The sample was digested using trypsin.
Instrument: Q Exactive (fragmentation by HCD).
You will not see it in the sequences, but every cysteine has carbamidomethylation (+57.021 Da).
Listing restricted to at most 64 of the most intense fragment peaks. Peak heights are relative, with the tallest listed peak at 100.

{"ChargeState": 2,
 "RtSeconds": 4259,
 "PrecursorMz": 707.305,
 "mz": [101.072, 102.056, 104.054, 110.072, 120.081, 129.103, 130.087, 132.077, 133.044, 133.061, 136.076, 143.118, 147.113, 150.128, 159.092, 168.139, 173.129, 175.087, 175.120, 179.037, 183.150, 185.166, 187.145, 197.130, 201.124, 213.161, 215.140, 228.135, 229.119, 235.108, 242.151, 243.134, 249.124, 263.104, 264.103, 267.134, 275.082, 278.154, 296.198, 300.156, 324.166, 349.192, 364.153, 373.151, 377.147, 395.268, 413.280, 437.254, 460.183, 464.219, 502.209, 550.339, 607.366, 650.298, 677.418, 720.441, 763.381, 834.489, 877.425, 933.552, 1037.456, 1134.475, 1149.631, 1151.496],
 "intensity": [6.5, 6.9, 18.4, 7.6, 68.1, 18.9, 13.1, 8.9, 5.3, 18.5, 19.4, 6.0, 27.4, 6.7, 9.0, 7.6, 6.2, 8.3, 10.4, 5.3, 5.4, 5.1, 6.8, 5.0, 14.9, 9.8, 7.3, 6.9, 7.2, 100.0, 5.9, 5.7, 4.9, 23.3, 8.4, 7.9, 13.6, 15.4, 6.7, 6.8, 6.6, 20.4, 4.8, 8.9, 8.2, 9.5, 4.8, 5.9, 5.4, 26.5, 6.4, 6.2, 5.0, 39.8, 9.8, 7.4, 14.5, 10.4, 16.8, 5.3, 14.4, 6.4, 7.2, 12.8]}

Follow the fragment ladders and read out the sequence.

Precursor m/z = 707.305, charge = 2+, neutral mass = 1412.595 Da.

y ladder from the C-terminus, baseline water + proton = 19.018:
y1 147.113: +128.095 = K
y2 278.154: +131.041 = M
y3 349.192: +71.038 = A
y4 464.219: +115.027 = D
y5 650.298: +186.079 = W
y6 763.381: +113.083 = L/I
y7 877.425: +114.044 = N
y8 1037.456: +160.031 = C(+57.02)
y9 1151.496: +114.040 = N
From the last y ion to the whole peptide (MH+): 262.11 = a gap that may be D + F (this step gives no order)

b ladder from the N-terminus, baseline proton = 1.007:
b2 263.104: +262.097 = a gap that may be D + F, or M + M (this step gives no order)
b3 377.147: +114.043 = N

Partial sequence: {262.097}NCNLWDAMK. Any L could be I.

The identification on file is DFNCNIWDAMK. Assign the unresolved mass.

- DF: calculated 262.095, observed 262.097
The whole peptide comes to 1412.585 Da, against 1412.595 measured.

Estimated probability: 0.99
Peaks accounted for: [(235.108, "a2"), (120.081, "imm(F)"), (650.298, "y5"), (147.113, "y1"), (464.219, "y4"), (263.104, "b2"), (349.192, "y3"), (129.103, "y1-H2O"), (104.054, "imm(M)"), (877.425, "y7"), (278.154, "y2"), (763.381, "y6"), (1037.456, "y8"), (275.082, "int. NC"), (130.087, "y1-NH3"), (1151.496, "y9"), (159.092, "imm(W)"), (373.151, "int. WDA"), (377.147, "b3"), (228.135, "int. NI"), (1134.475, "y9-NH3"), (502.209, "int. NCNI"), (133.044, "imm(C(cam))")]